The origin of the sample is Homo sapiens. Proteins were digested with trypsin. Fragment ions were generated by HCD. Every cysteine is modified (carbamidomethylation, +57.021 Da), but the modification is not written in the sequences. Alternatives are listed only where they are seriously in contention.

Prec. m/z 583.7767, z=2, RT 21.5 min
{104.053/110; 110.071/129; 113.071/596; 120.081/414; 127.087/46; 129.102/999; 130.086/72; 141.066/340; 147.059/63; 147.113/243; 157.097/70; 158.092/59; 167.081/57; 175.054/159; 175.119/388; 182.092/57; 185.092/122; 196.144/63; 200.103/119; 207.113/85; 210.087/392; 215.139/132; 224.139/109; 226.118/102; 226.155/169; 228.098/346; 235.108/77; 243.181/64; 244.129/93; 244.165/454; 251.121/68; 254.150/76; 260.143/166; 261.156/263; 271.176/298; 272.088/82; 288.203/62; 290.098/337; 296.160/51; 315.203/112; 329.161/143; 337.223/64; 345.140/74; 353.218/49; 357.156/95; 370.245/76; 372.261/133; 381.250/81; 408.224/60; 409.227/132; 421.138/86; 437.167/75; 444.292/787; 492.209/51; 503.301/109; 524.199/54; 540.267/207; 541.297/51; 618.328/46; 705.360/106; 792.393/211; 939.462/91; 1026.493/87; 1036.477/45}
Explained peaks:
| m/z | ion |
|---|---|
| 129.102 | y1-H2O |
| 113.071 | a1 |
| 244.165 | y2 |
| 120.081 | immonium F |
| 210.087 | b2-H2O |
| 228.098 | b2 |
| 141.066 | b1 |
| 290.098 | int. SSD |
| 147.113 | y1 |
| 792.393 | y7 |
| 226.155 | y2-H2O |
| 372.261 | y3 |
| 200.103 | a2 |
| 104.053 | immonium M |
| 503.301 | y4 |
| 705.360 | y6 |
| 357.156 | b3-H2O |
| 939.462 | y8 |
| 1026.493 | y9 |
| 421.138 | int. SSDM |
| 272.088 | int. SSD-H2O |
| 437.167 | int. FSSD |
| 130.086 | y1-NH3 |
| 618.328 | y5 |
Leading candidate: [+43.0058]-PSFSSDMKPK (confidence 0.99)
Modifications: carbamylation on the N-terminus
Mass error: -4.2 ppm
Share of listed intensity explained: 54%
Observed mass: 1165.539 Da
Stretches of unproven order: none